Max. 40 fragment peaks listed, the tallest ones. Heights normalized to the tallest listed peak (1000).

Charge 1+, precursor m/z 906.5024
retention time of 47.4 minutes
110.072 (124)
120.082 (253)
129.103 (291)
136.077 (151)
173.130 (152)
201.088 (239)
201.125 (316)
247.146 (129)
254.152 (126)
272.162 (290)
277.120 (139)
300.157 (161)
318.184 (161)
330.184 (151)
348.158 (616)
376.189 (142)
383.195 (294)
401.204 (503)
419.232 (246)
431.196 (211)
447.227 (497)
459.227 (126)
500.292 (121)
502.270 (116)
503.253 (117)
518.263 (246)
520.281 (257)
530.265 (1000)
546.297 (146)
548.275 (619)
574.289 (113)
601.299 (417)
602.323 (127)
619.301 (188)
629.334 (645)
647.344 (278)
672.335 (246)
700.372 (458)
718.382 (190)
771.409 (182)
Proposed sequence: TVAEFVAAV (high)
Modifications: none
Chemical formula: C42H67N9O13
Theoretical neutral mass: 905.4858 Da
Backbone bonds with an ion: 6 of 8
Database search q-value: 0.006
Taxon: Homo sapiens
Peak annotations: 201.125 -> b2; 272.162 -> b3; 401.204 -> b4; 548.275 -> b5; 647.344 -> b6; 718.382 -> b7; 383.195 -> b4-H2O; 530.265 -> b5-H2O; 629.334 -> b6-H2O; 700.372 -> b7-H2O; 771.409 -> b8-H2O; 173.130 -> a2; 520.281 -> a5; 201.088 -> internal AE; 247.146 -> internal FV; 277.120 -> internal EF; 300.157 -> internal VAE; 318.184 -> internal FVA; 348.158 -> internal AEF; 376.189 -> internal EFV; 447.227 -> internal VAEF; 120.082 -> F immonium

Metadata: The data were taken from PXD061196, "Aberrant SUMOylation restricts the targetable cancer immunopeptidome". The sample comes from Homo sapiens. Cells lysed in 1% CHAPS; HLA-A/B/C complexes immunopurified with W6/32 antibody, peptides eluted with 1% TFA, C18 desalted; nano-LC-MS/MS data-dependent acquisition on Orbitrap, unspecific Byonic search with netMHCpan binding assignment. Sample conditions: strain: Karpas-1106P; material: cells (cell line); health: primary mediastinal large B-cell lymphoma; extract: HLA class-I bound peptides (W6/32 immunopurification). Measurement was carried out with no protease digestion. Tandem mass spectra were obtained on Q Exactive by means of HCD fragmentation.